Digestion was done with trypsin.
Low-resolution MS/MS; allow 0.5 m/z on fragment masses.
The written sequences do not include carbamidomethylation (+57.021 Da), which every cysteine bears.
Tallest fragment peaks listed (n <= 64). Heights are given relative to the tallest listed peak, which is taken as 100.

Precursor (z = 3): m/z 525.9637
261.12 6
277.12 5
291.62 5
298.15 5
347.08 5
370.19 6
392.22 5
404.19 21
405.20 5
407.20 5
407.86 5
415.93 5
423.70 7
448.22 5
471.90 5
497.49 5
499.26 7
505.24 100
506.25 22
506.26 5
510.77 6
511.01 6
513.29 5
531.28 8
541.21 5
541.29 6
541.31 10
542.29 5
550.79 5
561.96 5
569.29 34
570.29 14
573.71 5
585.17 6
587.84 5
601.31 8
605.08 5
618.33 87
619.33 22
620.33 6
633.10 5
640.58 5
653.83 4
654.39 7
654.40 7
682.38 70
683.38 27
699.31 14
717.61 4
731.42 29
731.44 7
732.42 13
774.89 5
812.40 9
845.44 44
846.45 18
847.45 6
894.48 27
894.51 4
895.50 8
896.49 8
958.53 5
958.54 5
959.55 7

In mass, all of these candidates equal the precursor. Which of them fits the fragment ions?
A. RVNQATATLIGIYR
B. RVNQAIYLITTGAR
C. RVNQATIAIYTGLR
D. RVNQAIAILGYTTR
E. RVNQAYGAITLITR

B, sequence RVNQAIYLITTGAR.

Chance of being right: 99%
Annotated peaks: 370.19: b3, 404.19: y4, 405.20: y4 iso1, 505.24: y5, 506.25: y5 iso1, 541.31: a5, 569.29: b5, 570.29: b5 iso1, 601.31: y6-NH3, 618.33: y6, 619.33: y6 iso1, 682.38: b6, 683.38: b6 iso1, 731.42: y7, 845.44: b7, 846.45: b7 iso1, 894.48: y8, 958.53: b8